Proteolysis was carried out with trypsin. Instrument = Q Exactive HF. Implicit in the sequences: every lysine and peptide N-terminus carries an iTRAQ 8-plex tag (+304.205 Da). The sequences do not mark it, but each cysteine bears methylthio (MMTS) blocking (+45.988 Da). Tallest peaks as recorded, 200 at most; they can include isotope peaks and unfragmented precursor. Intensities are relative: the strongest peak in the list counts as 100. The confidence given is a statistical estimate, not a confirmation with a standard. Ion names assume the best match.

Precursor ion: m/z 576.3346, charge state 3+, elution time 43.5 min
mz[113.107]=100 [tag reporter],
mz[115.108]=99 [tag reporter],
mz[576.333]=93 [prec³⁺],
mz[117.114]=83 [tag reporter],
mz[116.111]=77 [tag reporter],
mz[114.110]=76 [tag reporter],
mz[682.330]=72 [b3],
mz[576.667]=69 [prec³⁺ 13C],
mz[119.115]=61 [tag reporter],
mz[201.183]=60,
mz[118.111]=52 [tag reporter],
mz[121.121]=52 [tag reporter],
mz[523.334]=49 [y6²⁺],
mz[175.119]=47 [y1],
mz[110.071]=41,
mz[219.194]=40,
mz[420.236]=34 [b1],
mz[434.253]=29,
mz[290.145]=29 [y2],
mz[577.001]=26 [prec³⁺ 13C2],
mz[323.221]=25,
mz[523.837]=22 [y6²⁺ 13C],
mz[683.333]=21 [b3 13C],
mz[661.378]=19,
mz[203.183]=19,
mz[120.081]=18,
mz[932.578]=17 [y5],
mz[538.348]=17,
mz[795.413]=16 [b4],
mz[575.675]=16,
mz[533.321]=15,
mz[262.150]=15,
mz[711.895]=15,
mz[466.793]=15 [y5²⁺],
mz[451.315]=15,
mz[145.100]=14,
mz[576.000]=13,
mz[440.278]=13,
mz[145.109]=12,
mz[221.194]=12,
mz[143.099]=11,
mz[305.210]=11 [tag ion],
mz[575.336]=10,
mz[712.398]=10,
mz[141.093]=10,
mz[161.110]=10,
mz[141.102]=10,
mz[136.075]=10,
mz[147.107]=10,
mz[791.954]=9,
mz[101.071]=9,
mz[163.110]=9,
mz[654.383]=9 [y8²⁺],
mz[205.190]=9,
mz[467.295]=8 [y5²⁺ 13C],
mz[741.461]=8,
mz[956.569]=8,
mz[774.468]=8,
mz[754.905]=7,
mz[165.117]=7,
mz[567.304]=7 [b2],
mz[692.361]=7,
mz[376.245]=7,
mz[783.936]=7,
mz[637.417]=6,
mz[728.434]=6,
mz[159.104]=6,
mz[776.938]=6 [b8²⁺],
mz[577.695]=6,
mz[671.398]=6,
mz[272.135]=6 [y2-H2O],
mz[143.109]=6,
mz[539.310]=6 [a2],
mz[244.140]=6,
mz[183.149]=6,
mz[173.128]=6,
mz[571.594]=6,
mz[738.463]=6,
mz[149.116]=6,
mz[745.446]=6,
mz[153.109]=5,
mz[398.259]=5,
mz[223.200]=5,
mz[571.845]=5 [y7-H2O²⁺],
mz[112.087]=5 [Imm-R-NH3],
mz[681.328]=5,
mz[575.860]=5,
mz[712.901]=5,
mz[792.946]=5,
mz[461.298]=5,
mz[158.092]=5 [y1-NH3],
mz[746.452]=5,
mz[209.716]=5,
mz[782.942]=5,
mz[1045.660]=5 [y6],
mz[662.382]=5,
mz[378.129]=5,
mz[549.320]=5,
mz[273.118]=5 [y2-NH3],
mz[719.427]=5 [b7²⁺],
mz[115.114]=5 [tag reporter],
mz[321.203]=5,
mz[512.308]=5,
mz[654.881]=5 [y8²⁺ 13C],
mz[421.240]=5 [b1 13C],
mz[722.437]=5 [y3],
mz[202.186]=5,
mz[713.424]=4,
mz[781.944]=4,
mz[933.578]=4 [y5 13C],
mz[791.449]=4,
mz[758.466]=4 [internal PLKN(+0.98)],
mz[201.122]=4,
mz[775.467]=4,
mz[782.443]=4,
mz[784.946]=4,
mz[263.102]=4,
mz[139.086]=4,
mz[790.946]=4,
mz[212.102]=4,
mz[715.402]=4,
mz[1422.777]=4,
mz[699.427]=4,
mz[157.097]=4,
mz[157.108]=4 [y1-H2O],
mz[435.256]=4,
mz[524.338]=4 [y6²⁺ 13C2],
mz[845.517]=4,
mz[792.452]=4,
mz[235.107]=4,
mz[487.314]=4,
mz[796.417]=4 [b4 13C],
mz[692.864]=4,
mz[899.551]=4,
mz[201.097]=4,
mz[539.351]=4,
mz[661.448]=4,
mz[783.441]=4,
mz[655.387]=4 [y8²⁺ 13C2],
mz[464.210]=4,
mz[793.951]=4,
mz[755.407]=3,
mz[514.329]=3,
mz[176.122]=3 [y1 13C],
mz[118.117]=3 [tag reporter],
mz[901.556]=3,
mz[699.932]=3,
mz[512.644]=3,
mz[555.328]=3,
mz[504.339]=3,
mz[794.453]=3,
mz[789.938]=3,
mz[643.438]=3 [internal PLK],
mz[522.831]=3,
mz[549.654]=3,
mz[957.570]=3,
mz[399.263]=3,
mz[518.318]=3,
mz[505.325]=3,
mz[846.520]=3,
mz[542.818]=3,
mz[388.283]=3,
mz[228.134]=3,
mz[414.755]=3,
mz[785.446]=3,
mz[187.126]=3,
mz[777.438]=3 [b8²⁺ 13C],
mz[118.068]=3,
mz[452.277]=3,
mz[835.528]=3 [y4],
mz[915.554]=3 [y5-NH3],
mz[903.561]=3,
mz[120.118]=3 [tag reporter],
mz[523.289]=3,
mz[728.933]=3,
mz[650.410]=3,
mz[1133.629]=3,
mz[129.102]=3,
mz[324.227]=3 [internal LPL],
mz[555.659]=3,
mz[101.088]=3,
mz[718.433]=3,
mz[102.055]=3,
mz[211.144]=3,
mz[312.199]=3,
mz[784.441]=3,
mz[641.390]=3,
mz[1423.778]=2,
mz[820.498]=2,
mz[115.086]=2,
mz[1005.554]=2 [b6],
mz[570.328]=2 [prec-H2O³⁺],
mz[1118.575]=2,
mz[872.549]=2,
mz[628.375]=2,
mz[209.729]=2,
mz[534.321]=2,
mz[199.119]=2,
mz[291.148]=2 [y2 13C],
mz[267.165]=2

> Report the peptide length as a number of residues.
9 residues.

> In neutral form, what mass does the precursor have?
M = (m/z − 1.00728) × 3 = 1725.982 Da.

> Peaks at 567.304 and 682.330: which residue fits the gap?
The match is aspartate (D): gap 115.026, residue mass 115.027.

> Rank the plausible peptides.
- DFDLPLKN(+0.98)R [0.99]